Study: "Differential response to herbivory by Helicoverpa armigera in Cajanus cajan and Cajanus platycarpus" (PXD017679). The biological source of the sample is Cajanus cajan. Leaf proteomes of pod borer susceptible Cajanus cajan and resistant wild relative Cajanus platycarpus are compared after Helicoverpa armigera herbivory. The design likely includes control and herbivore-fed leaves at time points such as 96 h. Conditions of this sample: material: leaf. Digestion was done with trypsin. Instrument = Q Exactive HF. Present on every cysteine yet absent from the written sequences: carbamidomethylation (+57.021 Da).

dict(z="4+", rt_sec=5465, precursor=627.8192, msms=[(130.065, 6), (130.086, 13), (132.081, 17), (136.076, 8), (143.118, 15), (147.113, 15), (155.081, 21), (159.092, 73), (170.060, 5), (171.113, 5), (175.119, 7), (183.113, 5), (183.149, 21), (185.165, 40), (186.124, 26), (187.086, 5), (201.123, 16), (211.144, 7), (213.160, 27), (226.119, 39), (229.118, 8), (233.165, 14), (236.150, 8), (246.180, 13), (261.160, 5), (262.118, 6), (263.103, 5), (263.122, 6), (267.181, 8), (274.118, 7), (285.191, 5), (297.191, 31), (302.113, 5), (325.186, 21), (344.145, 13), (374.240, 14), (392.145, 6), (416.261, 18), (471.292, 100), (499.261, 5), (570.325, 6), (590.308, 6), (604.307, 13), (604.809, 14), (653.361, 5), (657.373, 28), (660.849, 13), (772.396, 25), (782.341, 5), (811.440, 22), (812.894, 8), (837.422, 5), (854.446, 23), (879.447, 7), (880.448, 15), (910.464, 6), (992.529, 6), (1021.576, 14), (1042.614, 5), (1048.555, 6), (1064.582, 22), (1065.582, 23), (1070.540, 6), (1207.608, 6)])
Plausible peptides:
* GKVGLDTAEAQHLMDGLDWPGAVK | 99%
Modifications: none | Molecular formula: C110H174N30O35S | Intensity explained: 55% | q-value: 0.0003 | From protein: Protein usf (KK1_034955, A0A151RM14) | Location: 72-95 | Protein's organism: Cajanus cajan | Measured neutral mass: 2507.248 Da
Peak annotations: 130.086 = y1-17, 143.118 = internal GL-28, 147.113 = y1, 155.081 = internal PG, 159.092 = imm W, 171.113 = internal GL, 186.124 = b2, 201.123 = internal LD-28, 226.119 = internal PGA, 229.118 = internal LD, 236.150 = y5(2+), 246.180 = y2, 267.181 = b3-18, 274.118 = internal DW-28, 285.191 = b3, 302.113 = internal DW, 325.186 = b4-17, 374.240 = y4, 471.292 = y5, 570.325 = b6, 604.307 = b12(2+), 604.809 = b12(2+) 13C, 653.361 = b7-18, 657.373 = y6, 660.849 = b13(2+), 772.396 = y7, 1070.540 = b11, 1207.608 = b12